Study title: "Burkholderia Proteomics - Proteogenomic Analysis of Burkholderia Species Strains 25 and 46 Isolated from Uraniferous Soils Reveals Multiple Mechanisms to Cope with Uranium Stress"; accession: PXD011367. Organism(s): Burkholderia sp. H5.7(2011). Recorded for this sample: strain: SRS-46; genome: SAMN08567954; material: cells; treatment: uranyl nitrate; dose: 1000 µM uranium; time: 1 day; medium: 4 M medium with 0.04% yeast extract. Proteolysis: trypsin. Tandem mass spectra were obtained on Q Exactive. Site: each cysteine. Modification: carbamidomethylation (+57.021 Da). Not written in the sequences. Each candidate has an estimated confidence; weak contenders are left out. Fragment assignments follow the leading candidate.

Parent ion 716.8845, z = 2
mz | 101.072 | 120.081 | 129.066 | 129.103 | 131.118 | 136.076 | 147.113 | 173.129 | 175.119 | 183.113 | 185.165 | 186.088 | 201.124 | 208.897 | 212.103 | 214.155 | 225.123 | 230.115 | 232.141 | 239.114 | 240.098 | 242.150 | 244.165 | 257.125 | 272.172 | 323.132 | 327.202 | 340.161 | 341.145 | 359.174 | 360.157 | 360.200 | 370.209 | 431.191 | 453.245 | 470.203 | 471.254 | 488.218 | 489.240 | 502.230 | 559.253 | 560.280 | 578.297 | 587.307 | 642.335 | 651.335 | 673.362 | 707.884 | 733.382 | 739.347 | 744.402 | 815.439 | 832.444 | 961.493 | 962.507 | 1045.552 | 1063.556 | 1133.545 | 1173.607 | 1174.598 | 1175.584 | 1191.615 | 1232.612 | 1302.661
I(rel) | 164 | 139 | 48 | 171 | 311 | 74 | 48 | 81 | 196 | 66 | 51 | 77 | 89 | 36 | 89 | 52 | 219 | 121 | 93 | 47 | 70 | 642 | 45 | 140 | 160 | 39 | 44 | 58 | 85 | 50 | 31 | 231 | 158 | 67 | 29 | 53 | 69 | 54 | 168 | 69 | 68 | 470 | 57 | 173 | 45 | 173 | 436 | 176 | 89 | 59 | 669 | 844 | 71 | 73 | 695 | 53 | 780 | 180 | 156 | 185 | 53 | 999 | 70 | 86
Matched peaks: imm(Q) (101.07), imm(F) (120.08), y1 (175.12), int QG (186.09), int QT-H2O (212.10), a2 (214.16), b2-NH3 (225.12), int QT (230.12), y2 (232.14), b2 (242.15), int QQ (257.13), int AALA (327.20), y3 (360.20), b3 (370.21), b4-H2O (453.25), b4 (471.25), y4 (489.24), y5 (560.28), y11-H2O++ (587.31), y12-H2O++ (651.34), y6 (673.36), prec-H2O++ (707.88), y7 (744.40), y8 (815.44), y9 (962.51), y10-H2O (1045.55), y10 (1063.56), y11-H2O (1173.61), y11-NH3 (1174.60), y11 (1191.62)
Proposed peptide: IQQTFAALAEQGR 99%
Modifications: none
Matched intensity: 76%
Cleavages seen: 11 of 12
Observed mass: 1431.754 Da
Order taken from the database: I1-Q2